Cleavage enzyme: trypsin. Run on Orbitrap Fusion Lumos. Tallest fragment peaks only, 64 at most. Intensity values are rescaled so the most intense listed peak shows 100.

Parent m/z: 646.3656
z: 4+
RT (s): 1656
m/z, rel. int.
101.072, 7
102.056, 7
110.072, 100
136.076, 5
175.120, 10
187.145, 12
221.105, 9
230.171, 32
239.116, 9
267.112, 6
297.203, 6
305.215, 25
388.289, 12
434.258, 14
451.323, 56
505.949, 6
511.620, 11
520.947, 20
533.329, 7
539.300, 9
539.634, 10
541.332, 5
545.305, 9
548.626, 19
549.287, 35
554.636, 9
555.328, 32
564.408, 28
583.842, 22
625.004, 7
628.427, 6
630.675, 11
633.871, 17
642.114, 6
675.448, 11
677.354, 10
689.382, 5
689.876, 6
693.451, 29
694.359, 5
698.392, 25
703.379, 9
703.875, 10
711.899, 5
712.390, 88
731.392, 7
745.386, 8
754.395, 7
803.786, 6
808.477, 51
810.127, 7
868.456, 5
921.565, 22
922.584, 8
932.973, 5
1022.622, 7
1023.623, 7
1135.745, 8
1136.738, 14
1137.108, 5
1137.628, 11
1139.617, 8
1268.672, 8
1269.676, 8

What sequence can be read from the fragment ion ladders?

Neutral precursor mass: 2581.433 Da, from m/z 646.3656 at charge 4+.

y ladder, read from the C-terminal end, beginning with water plus a proton (19.018):
y1 451.323: +432.305 = K(+304.21)
y2 564.408: +113.085 = L/I
y3 693.451: +129.043 = E
y4 808.477: +115.026 = D
y5 921.565: +113.088 = L/I
y6 1022.622: +101.057 = T
Going from the last y ion to the whole peptide (MH+): 1559.82 = a gap, left open

The b ions, taken from the N-terminus, build up from a proton (1.007):
b1 434.258: +433.251 = E with the terminal +304.21
b2 549.287: +115.029 = D
b3 677.354: +128.067 = Q

Between the cleavages of b 677.354 and y 1022.622, by the precursor mass: 883.47 = a gap, left open

The steps fix [+304.2071]-EDQ[gap 883.47]TLDELK[+304.2071], where a mass stands for residues that they leave open. I and L are not distinguished.

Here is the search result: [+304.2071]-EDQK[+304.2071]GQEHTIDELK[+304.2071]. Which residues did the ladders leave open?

K[+304.2071]GQEH accounts for the 883.47 gap (calc. 883.484).
The peptide's calculated mass is 2581.417 Da.

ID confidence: very high
Assigned peaks: 110.072 -> imm H; 712.390 -> b7++; 451.323 -> y1; 808.477 -> y4; 549.287 -> b2; 555.328 -> b4++; 693.451 -> y3; 564.408 -> y2; 305.215 -> intact tag; 583.842 -> b5++; 921.565 -> y5; 520.947 -> b8+++; 434.258 -> b1; 630.675 -> b11+++; 675.448 -> y3-H2O; 703.875 -> b7-NH3++; 677.354 -> b3; 703.379 -> b7-H2O++; 239.116 -> internal HT; 221.105 -> internal HT-H2O; 554.636 -> b9+++; 1023.623 -> y6 isotope; 102.056 -> imm E; 1022.622 -> y6; 101.072 -> imm Q; 267.112 -> internal EH; 642.114 -> parent-NH3++++